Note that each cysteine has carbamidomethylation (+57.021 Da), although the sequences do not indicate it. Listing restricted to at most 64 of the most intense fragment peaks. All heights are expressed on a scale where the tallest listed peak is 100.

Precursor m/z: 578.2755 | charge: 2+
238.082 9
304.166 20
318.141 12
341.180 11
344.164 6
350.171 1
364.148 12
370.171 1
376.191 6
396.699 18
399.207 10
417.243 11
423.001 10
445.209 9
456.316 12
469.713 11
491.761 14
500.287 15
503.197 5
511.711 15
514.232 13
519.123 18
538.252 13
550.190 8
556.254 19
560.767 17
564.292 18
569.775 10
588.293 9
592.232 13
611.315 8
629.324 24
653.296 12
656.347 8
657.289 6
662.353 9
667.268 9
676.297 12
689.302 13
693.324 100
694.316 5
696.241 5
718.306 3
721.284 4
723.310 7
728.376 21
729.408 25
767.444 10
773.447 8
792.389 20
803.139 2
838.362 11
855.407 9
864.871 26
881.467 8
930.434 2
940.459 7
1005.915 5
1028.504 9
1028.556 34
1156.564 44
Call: ESFVEM[+15.9949]IER
Conf.: high
PTMs: oxidation on M6
Elemental formula: C49H78N12O18S
Theoretical neutral mass: 1154.5278 Da
Precursor error: +7.5 ppm
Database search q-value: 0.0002
Source protein: Ribonucleoside-diphosphate reductase, alpha chain (BKM63_19655, A0A1J7BNB6)
Position in protein: 65-73
Organism: Flavobacterium johnsoniae
Neutral mass: 1154.536 Da
Residues the ladder does not order: E1-F3, E8-R9
Peaks accounted for: 693.324: y(5) | 629.324: y(5)-CH4SO | 792.389: y(6) | 304.166: y(2) | 564.292: y(4) | 396.699: y(6) 2+ | 676.297: y(5)-NH3 | 364.148: b(3) | 417.243: y(3) | 445.209: b(4)-H2O | 721.284: b(6)-H2O

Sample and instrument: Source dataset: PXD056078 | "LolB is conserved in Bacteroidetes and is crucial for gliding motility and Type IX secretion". Source species: Flavobacterium johnsoniae. Proteolysis: trypsin. What were the spectra measured on? timsTOF Pro.